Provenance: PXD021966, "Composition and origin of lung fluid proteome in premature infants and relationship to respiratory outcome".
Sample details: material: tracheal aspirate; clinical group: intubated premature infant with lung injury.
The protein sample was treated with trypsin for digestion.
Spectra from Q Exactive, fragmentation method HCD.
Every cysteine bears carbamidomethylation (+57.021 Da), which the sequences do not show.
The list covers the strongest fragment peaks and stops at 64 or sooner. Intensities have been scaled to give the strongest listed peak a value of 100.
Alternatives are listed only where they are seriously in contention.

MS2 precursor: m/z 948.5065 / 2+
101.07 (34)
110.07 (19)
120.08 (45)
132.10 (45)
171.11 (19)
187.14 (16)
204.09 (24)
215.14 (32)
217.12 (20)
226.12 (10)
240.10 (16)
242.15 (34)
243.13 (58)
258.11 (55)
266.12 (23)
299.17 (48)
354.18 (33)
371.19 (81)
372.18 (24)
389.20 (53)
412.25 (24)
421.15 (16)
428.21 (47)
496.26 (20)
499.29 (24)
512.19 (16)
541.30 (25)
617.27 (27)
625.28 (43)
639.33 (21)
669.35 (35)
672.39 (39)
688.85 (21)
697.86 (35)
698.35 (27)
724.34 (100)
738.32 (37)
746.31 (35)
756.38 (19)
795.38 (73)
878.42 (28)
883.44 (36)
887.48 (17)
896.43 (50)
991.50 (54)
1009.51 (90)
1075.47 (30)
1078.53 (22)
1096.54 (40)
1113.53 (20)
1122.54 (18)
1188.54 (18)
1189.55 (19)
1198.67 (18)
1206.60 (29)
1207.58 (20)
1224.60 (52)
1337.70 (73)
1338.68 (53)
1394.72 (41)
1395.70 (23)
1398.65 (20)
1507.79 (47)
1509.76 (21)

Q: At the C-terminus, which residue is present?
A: The residue is leucine or isoleucine (L/I).

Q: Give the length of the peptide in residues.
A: Length: 17 residues.

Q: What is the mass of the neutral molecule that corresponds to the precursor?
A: 1894.998 Da, calculated as (m/z − 1.00728) × 2.

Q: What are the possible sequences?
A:
1. HQMDLVATLSQLGLQEL, probability 0.90

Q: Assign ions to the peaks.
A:
Imm-Q 101.07
Imm-H 110.07
y1 132.10
internal VA 171.11
internal TL-CO 187.14
internal TL 215.14
internal QE-H2O 240.10
internal QL 242.15
y2-H2O 243.13
internal QE 258.11
b2 266.12
internal QLG 299.17
y3-H2O 371.19
y3-NH3 372.18
y3 389.20
internal QLGL 412.25
internal GLQE 428.21
b9-H2O++ 496.26
b4 512.19
y5-H2O 541.30
b5 625.28
b12++ 669.35
y6 672.39
b13-H2O++ 688.85
b13++ 697.86
b6 724.34
b7 795.38
b8-H2O 878.42
y8 887.48
b8 896.43
b9-H2O 991.50
b9 1009.51
b10-H2O 1078.53
b10 1096.54
b11-H2O 1206.60
b11-NH3 1207.58
b11 1224.60
b12 1337.70
b13 1394.72
b14 1507.79

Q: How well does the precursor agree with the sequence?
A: From the calculated m/z, 948.4984, an error of +8.5 ppm follows.

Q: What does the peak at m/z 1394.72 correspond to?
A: The ion b13 accounts for m/z 1394.72: the first 13 residues (HQMDLVATLSQLG), charge 1+.

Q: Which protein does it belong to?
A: Alpha-2-antiplasmin (SERPINF2, P08697), residues 343 to 359.